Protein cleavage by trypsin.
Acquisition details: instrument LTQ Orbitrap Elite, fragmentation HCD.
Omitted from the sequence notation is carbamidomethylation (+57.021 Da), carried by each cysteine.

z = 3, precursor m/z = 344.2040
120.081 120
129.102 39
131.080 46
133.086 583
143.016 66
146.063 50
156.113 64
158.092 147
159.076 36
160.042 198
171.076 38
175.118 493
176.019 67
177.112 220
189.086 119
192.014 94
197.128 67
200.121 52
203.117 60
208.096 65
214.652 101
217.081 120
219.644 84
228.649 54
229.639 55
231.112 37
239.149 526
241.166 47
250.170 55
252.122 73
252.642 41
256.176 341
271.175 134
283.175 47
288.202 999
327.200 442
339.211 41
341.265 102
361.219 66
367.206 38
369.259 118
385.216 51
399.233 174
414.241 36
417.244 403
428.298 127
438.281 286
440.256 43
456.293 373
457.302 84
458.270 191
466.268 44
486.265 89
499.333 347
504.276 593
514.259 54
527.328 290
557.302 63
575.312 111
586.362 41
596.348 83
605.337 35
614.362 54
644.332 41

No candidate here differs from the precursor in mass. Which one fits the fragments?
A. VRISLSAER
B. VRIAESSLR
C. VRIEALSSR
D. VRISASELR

The answer is D. b and y ions with a match: 7 for A, 5 for B, 4 for C and 13 for D.

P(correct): 99%
Matched peaks: 175.118 is y1; 288.202 is y2; 417.244 is y3; 504.276 is y4; 252.642 is y4^2+; 575.312 is y5; 466.268 is y8^2+; 256.176 is b2; 369.259 is b3; 456.293 is b4; 228.649 is b4^2+; 527.328 is b5; 614.362 is b6; 158.092 is y1-NH3; 271.175 is y2-NH3; 399.233 is y3-H2O; 200.121 is y3-H2O^2+; 486.265 is y4-H2O; 557.302 is y5-H2O; 644.332 is y6-H2O; 239.149 is b2-NH3; 120.081 is b2-NH3^2+; 438.281 is b4-H2O; 219.644 is b4-H2O^2+; 596.348 is b6-H2O; 341.265 is a3; 428.298 is a4; 499.333 is a5; 586.362 is a6; 131.080 is internal SA-CO; 159.076 is internal SA; 189.086 is internal SE-CO; 217.081 is internal SE